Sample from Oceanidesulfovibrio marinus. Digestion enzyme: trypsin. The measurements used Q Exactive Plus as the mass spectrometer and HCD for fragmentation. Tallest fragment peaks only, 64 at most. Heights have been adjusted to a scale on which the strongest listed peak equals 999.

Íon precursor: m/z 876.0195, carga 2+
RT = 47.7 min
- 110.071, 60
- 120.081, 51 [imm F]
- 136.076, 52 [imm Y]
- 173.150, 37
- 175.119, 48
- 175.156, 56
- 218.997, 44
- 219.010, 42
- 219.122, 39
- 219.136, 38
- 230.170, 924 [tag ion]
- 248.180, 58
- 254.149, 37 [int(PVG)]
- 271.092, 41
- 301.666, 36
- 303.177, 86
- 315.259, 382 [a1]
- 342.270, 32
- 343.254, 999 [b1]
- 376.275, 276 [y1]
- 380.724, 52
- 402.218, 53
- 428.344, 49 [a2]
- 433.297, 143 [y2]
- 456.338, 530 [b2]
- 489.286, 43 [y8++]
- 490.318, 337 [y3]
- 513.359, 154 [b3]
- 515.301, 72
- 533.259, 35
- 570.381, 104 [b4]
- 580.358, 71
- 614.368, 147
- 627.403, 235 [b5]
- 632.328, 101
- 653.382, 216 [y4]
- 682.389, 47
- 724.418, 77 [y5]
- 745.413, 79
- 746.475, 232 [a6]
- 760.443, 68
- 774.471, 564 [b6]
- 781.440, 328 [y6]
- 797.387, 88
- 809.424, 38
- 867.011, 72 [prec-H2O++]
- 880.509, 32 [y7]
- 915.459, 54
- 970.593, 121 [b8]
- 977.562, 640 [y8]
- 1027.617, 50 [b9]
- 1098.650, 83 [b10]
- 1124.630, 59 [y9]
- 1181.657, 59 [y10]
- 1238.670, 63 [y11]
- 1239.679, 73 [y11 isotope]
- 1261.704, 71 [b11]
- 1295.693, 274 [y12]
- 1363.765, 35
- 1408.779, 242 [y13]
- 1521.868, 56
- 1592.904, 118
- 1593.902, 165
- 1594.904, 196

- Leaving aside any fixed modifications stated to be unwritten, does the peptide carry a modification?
  Yes - a TMT 6/10/11-plex tag on the N-terminus and a TMT 6/10/11-plex tag on K14.

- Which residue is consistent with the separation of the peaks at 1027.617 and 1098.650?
  The spacing comes out at 71.033. That corresponds to alanine (A), residue mass 71.037.

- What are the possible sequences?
  [+229.1629]-IIGGGFPVGAYGGK[+229.1629] - 99%